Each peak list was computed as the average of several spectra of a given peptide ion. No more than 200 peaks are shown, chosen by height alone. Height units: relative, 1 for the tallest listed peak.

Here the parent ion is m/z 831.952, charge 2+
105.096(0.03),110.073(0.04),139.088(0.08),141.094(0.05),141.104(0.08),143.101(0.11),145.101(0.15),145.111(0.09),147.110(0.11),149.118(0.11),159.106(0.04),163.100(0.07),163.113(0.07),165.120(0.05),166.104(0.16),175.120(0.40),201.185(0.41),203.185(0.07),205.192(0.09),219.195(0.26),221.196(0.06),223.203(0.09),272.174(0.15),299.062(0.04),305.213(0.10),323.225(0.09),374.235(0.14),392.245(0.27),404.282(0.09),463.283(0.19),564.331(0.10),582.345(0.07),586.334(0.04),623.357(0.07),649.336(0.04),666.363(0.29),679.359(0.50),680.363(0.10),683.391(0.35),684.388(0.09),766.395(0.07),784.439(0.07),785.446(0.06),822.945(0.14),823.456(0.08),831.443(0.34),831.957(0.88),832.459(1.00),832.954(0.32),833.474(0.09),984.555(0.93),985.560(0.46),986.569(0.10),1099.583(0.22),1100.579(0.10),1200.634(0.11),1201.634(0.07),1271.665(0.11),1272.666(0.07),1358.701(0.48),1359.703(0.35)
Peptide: (+304.21)-SATN(+0.98)SITPPSQVR - high
Modifications: an iTRAQ 8-plex tag on the N-terminus and deamidation on N4
Molecular formula: C63[13C]7H119N20[15N]O25
Theoretical neutral mass: 1661.8891 Da
Source protein: Formate dehydrogenase, nitrate-inducible, iron-sulfur subunit (fdnH, P0AAJ3)
Species: Escherichia coli
Explained peaks: 175.120 (y1), 305.213 (cleaved tag), 392.245 (b1), 463.283 (b2), 564.331 (b3), 586.334 (y5), 666.363 (y6-NH3), 679.359 (b4), 680.363 (b4 iso1), 683.391 (y6), 684.388 (y6 iso1), 766.395 (b5), 784.439 (y7), 785.446 (y7 iso1), 822.945 (p-H2O^2), 823.456 (p-H2O^2 iso1), 831.957 (p^2), 832.459 (p^2 iso1), 832.954 (p^2 iso2), 984.555 (y9), 985.560 (y9 iso1), 986.569 (y9 iso2), 1099.583 (y10), 1100.579 (y10 iso1), 1200.634 (y11), 1201.634 (y11 iso1), 1271.665 (y12), 1272.666 (y12 iso1)

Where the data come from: The sample under study is from Escherichia coli. The data were collected using HCD fragmentation.